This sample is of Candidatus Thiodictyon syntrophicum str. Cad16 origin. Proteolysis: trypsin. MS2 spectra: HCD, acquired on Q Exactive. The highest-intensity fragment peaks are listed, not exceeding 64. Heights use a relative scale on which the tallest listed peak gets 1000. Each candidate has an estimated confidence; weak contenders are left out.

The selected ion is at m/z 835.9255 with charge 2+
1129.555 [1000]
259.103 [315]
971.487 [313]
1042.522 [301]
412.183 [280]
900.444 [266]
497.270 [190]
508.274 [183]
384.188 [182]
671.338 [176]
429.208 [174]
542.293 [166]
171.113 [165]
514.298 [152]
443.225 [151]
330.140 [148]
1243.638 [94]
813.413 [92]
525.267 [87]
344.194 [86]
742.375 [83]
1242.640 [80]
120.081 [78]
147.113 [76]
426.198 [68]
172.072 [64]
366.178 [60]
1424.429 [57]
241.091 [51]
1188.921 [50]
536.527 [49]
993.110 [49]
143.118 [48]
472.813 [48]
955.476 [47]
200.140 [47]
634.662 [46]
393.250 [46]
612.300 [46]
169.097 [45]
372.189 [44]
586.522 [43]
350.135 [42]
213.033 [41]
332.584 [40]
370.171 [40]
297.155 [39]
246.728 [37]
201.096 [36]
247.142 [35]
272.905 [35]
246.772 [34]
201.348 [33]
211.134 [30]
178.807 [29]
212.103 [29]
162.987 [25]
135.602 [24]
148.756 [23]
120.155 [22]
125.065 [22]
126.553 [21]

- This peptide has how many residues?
  17 residues.

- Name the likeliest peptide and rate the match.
  VASGNISAASAAYDFVK
Estimated probability: 99%
Not ruled out: -

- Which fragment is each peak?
  y11 1129.56 | int(SGN) 259.10 | y9 971.49 | y10 1042.52 | b5-NH3 412.18 | y8 900.44 | y4 508.27 | y5 671.34 | b5 429.21 | b6 542.29 | b2 171.11 | a6 514.30 | int(ASGN) 330.14 | y12 iso1 1243.64 | y7 813.41 | b6-NH3 525.27 | y6 742.38 | y12 1242.64 | immonium F 120.08 | y1 147.11 | int(GN) 172.07 | int(SGN-H2O) 241.09 | a2 143.12 | y3 393.25 | b7-NH3 612.30 | int(SGNI) 372.19 | int(AYD) 350.14 | b4-H2O 297.16 | int(FV) 247.14

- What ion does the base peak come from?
  m/z: 1129.555 | Ion: y11 | Description: the last 11 residues (SAASAAYDFVK), charge 1+